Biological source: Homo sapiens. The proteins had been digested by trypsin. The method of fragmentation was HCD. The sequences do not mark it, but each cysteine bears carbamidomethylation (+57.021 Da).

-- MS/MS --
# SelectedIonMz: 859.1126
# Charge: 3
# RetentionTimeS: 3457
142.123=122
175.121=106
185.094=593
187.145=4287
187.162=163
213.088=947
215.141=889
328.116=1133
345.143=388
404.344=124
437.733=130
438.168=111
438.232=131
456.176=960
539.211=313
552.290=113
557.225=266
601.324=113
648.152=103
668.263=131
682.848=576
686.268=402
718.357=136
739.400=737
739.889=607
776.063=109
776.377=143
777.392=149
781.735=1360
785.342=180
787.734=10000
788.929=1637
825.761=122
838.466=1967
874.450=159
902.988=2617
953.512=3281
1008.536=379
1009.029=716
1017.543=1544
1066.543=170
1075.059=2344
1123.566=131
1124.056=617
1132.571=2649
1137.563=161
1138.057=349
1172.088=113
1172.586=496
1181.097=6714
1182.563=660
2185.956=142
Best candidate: TLPDDQTEVVIYVVERSPNGTSR (prob. 0.99)
PTMs: none; Molecular formula: C110H179N31O40; Intensity explained: 90%; Bond coverage: 14 of 22; Protein: Nucleoporin p54 (NUP54, Q7Z3B4); Location: 232-254; Taxon: Homo sapiens; Measured neutral mass: 2574.316 Da
Matched peaks: 175.121 [y1], 185.094 [internal SP], 187.145 [a2], 213.088 [internal PD], 215.141 [b2], 328.116 [internal PDD], 345.143 [internal DQT], 437.733 [y8++], 438.232 [y8++ iso1], 456.176 [internal PDDQ], 557.225 [internal PDDQT], 601.324 [y11++], 682.848 [y12++], 686.268 [internal PDDQTE], 718.357 [y7], 739.400 [y13++], 787.734 [y21+++], 788.929 [y14++], 838.466 [y15++], 874.450 [y8], 902.988 [y16++], 953.512 [y17++], 1008.536 [y18-H2O++], 1009.029 [y18-NH3++], 1017.543 [y18++], 1066.543 [y19-NH3++], 1075.059 [y19++], 1123.566 [y20-H2O++], 1124.056 [y20-NH3++], 1132.571 [y20++], 1172.088 [y21-H2O++], 1172.586 [y21-NH3++], 1181.097 [y21++]